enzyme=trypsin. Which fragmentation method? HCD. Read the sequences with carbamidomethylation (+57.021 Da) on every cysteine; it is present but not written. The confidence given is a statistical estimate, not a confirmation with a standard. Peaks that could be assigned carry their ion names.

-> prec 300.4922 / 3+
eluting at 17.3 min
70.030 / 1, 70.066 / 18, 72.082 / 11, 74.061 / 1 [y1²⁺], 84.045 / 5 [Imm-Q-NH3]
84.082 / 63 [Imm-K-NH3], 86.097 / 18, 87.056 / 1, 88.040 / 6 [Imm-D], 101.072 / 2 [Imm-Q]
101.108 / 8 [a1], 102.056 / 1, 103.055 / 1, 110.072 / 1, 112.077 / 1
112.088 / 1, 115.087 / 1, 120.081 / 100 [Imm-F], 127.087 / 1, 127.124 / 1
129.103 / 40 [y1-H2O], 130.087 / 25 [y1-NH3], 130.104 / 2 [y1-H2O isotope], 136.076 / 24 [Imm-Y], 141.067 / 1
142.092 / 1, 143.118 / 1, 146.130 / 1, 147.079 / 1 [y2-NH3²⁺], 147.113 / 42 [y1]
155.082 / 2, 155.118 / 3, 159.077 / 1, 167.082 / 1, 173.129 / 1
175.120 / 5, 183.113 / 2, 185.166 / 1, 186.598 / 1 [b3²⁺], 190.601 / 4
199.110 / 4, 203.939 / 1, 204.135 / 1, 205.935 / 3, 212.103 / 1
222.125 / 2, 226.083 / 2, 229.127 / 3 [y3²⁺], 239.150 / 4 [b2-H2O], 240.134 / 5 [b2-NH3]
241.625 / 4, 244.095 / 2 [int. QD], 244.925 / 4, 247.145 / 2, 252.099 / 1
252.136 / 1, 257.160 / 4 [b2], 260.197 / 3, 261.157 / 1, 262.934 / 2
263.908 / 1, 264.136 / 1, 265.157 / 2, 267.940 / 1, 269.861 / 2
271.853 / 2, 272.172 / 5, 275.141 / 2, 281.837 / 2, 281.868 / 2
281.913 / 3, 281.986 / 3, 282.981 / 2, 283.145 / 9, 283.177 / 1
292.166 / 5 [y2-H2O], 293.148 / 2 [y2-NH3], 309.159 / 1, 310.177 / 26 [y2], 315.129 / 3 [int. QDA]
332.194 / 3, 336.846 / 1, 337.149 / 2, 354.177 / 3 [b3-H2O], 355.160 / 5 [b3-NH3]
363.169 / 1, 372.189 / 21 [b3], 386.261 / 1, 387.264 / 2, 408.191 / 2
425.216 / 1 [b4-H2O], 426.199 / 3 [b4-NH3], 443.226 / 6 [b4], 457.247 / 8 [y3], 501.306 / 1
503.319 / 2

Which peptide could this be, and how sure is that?
KQDAFYK
Match confidence: 0.98